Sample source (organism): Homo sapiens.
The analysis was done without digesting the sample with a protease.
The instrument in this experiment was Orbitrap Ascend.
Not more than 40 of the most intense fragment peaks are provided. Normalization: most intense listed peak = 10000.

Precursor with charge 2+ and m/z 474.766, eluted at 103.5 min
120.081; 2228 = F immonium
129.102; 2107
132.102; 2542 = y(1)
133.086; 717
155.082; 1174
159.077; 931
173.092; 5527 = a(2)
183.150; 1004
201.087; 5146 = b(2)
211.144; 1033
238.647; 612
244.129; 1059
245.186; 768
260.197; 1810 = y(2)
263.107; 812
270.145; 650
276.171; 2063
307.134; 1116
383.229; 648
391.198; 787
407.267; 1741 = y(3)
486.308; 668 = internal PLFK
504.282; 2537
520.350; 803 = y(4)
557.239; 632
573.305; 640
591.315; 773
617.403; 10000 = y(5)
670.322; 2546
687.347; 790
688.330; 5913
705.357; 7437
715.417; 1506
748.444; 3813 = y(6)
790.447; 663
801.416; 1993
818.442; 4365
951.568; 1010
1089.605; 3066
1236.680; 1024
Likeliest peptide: AEMPLFKL [firm]
Molecular formula: C45H73N9O11S
Monoisotopic mass: 947.5150 Da
Share of listed intensity explained: 40%
Bonds covered: 6 of 7
Protein: Protein GPR108 (GPR108, Q9NPR9)